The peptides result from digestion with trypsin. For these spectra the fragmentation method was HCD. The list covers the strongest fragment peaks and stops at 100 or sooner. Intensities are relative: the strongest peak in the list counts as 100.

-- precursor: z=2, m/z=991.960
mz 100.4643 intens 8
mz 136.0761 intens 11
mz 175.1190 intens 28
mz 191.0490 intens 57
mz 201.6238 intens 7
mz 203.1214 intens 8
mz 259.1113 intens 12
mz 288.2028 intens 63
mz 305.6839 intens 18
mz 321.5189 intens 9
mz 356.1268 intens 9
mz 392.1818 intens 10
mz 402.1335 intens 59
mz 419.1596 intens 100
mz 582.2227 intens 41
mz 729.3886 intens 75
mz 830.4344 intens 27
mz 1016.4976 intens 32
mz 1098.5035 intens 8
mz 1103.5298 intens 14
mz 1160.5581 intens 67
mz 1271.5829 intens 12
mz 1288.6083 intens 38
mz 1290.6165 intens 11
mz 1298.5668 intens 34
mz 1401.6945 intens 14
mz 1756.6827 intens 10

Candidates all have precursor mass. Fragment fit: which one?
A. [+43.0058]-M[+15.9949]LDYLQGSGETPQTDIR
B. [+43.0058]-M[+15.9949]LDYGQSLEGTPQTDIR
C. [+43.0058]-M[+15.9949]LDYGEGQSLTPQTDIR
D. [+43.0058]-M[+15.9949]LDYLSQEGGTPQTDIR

A.

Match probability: 90%
Peak identities:
419.1596: b3
729.3886: y6
1160.5581: y11
288.2028: y2
191.0490: b1
582.2227: b4
1288.6083: y12
1016.4976: y9
175.1190: y1
830.4344: y7
1401.6945: y13
1103.5298: y10
1271.5829: y12-NH3
136.0761: imm Y
392.1818: int LDY